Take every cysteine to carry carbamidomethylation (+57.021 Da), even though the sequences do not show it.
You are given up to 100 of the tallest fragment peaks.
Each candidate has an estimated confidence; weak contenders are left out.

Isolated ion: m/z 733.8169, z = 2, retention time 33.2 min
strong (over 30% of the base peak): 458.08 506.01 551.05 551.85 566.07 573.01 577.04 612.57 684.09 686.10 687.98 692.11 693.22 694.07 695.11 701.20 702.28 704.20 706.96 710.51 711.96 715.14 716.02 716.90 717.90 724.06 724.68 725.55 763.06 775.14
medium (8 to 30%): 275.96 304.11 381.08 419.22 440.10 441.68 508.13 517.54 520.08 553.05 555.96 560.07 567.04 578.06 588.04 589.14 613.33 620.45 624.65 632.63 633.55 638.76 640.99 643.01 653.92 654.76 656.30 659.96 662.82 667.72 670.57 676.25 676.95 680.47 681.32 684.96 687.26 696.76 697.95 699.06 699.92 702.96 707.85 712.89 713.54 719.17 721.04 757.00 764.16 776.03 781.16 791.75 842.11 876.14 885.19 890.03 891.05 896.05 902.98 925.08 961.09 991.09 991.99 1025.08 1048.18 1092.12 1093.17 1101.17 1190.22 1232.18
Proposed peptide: DSATTDLADASDER, probability 0.99
Precursor error: +1.6 ppm
Share of listed intensity explained: 26%
Bond coverage: 9 of 13
Precursor neutral mass: 1465.619 Da
Peak identities: y(2) at 304.11, b(5)-H2O at 458.08, y(4) at 506.01, y(5)-NH3 at 560.07, b(6)-H2O at 573.01, y(5) at 577.04, y(5)+i at 578.06, y(12)(2+) at 632.63, y(13)(2+) at 676.25, b(7)-H2O at 686.10, b(7)-H2O+i at 687.26, y(6) at 692.11, b(7) at 704.20, prec-H2O(2+) at 724.68, y(7) at 763.06, y(7)+i at 764.16, b(8) at 775.14, b(8)+i at 776.03, y(8) at 876.14, b(11) at 1048.18

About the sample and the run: Peptides were produced with trypsin as the protease. Fragmentation technique: CID. Expect fragment mass errors of up to 0.5 m/z.